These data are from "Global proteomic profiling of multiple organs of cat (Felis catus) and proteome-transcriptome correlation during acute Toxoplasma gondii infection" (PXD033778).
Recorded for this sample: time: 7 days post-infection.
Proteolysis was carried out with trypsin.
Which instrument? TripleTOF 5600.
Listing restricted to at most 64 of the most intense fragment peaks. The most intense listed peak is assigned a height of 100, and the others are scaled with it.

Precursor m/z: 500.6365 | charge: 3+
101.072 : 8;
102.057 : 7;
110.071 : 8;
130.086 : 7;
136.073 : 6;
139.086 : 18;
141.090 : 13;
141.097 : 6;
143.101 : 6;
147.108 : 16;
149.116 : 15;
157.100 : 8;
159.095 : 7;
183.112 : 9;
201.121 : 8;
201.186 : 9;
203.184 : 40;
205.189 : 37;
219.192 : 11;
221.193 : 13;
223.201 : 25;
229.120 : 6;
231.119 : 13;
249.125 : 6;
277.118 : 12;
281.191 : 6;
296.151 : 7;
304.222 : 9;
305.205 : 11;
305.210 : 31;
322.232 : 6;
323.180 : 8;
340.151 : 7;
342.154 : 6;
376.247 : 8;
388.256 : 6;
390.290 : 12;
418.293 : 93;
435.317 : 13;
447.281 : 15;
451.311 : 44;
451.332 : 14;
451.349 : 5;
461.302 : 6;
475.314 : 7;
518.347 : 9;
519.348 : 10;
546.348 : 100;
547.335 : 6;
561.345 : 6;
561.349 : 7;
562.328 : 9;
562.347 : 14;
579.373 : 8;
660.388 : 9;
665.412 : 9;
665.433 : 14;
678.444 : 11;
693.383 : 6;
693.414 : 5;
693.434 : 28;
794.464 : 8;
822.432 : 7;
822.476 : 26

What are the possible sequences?
- [iTRAQ8plex]-LQFEVQK[iTRAQ8plex] (98%)

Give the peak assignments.
451.311 = y1 | 579.373 = y2 | 678.444 = y3 | 418.293 = b1 | 546.348 = b2 | 693.414 = b3 | 822.476 = b4 | 562.347 = y2-NH3 | 518.347 = a2 | 665.433 = a3 | 794.464 = a4 | 305.210 = intact tag

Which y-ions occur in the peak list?
y1, y2 and y3.